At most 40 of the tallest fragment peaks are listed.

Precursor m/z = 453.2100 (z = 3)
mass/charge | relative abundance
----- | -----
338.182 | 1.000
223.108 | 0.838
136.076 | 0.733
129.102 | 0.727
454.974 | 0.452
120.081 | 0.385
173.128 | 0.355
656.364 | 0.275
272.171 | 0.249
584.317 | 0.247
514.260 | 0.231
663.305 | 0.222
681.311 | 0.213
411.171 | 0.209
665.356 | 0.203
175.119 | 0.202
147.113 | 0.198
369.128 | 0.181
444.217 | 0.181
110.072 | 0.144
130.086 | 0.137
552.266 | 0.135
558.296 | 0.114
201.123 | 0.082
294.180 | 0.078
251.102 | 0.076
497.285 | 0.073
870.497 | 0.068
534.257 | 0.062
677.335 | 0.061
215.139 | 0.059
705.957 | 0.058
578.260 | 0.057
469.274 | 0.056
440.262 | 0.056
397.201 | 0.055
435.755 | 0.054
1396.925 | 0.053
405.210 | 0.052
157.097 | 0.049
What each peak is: 120.081 [b2-H2O^2]; 129.102 [y1-H2O]; 130.086 [y1-NH3]; 136.076 [imm. Y]; 147.113 [y1]; 294.180 [y2]; 405.210 [y3-H2O]; 514.260 [b4]; 534.257 [y4-H2O]; 552.266 [y4]; 663.305 [y5-H2O]; 677.335 [b5]; 681.311 [y5]
Interpretation: KQQEYEEQ[Deamidated]FK (prob. 90%)
Modifications: deamidation on Q8; Molecular formula: C60H88N14O22; Precursor mass error: -8.5 ppm; Matched intensity: 37%; Bonds covered: 5 of 9; From protein: PSME3-interacting protein (PSME3IP1, Q9GZU8); Protein positions: 65-74; Species: Homo sapiens; Neutral mass: 1356.608 Da

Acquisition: The biological material was derived from Homo sapiens. The enzyme used for digestion was trypsin. Ions fragmented via HCD.